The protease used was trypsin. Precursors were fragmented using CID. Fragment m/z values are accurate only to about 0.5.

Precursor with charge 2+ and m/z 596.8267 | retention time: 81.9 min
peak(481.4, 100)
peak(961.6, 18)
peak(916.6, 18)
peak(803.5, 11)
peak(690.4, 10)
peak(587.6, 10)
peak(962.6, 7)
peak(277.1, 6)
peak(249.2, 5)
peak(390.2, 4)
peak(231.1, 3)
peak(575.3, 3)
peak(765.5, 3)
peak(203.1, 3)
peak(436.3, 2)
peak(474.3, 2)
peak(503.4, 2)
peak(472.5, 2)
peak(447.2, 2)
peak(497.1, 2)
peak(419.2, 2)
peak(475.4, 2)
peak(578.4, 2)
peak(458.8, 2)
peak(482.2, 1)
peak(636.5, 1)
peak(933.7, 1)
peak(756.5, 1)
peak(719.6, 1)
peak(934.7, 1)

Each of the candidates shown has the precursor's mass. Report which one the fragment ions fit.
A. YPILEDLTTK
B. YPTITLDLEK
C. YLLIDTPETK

Answer: C
Matched b and y ions: 0 for A, 1 for B and 10 for C.

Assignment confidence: confident, 99%
Ions assigned:
mz,ion
474.3,y4
575.3,y5
690.4,y6
803.5,y7
916.6,y8
277.1,b2
390.2,b3
503.4,b4
231.1,y2-NH3
249.2,a2
587.6,prec-H2O++